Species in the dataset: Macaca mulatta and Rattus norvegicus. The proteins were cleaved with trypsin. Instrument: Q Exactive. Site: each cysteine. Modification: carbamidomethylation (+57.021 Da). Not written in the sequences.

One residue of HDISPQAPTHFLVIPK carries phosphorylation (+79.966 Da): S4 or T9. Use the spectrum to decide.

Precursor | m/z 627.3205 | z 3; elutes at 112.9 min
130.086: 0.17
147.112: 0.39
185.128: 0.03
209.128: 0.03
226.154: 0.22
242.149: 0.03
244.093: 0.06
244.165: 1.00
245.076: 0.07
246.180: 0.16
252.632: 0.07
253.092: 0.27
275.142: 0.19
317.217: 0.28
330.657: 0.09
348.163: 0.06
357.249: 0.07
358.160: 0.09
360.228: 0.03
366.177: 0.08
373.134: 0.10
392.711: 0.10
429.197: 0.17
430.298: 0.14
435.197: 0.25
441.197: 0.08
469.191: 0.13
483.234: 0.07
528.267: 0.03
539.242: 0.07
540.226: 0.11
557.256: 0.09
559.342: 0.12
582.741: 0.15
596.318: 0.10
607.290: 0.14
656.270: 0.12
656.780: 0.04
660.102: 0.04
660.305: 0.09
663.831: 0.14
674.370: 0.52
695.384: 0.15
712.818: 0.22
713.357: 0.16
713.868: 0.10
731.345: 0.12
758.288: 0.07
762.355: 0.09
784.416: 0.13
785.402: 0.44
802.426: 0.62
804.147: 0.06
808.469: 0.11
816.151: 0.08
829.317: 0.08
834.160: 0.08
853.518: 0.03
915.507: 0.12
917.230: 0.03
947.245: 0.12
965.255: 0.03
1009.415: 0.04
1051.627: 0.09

Evidence: b6 at 758.288, b7 at 829.317 and y9 at 1051.627. Fits S4. Does not fit T9. The position is S4, as in HDIS[+79.9663]PQAPTHFLVIPK.

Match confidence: 99%
Labelled peaks: 130.086: y1-NH3 | 147.112: y1 | 226.154: y2-H2O | 244.165: y2 | 253.092: b2 | 330.657: b6-H3PO4(2+) | 348.163: b3-H2O | 357.249: y3 | 360.228: FLV internal | 366.177: b3 | 435.197: b4-H3PO4 | 483.234: PTHF internal | 582.741: b10(2+) | 596.318: PTHFL internal | 607.290: b11-H3PO4(2+) | 656.270: b11(2+) | 660.305: b6-H3PO4 | 663.831: b12-H3PO4(2+) | 695.384: PTHFLV internal | 712.818: b12(2+) | 713.357: b13-H3PO4(2+) | 731.345: b7-H3PO4 | 758.288: b6 | 762.355: b13(2+) | 829.317: b7 | 853.518: y7 | 1009.415: b9-H2O | 1051.627: y9